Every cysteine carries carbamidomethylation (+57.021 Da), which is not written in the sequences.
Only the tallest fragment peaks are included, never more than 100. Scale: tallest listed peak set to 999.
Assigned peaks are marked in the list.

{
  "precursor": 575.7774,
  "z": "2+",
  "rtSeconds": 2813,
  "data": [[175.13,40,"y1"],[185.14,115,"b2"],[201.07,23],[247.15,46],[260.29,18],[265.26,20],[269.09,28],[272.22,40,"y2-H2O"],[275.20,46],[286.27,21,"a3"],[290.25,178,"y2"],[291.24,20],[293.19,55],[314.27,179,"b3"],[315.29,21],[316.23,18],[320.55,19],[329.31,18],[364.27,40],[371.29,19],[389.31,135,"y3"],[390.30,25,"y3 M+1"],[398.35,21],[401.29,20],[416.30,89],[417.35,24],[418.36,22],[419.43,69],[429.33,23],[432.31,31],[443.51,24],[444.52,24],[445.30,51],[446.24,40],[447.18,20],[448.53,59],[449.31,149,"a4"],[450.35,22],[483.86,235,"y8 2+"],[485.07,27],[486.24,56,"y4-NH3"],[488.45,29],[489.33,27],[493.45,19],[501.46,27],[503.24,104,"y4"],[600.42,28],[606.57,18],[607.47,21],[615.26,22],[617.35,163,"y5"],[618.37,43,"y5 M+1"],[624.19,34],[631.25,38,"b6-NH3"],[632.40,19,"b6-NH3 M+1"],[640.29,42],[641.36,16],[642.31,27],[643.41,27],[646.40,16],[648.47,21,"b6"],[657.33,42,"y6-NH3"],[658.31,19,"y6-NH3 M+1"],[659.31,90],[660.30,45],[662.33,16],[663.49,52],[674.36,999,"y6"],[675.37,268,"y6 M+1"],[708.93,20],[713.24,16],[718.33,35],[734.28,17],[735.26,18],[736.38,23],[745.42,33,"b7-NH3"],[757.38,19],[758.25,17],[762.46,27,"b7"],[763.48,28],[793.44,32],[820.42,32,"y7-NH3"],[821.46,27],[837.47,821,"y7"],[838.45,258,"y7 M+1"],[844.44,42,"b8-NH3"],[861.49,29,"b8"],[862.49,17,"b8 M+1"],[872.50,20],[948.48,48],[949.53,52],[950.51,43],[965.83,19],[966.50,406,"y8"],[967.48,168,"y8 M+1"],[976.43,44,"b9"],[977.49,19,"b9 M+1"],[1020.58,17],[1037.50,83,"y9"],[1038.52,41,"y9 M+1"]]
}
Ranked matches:
#1 LAEYGNNVDR [99%]
Mods: none | Formula: C48H75N15O18 | Calculated mass: 1149.5415 Da | Protein: HPt domain-containing protein (Bd1818, Q6MM29) | Position in protein: 51-60 | Protein's organism: Bdellovibrio bacteriovorus | Residues the ladder does not order: none

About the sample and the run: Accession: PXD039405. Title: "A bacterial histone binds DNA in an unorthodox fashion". Conditions of this sample: organism: Bdellovibrio bacteriovorus; material: cells; extract: sucrose gradient top fraction (soluble cytosolic proteins); method: LTQ Orbitrap Velos, CID, 120 min stepped gradient. Protease: trypsin. Fragmentation used: CID. Expect fragment mass errors of up to 0.5 m/z.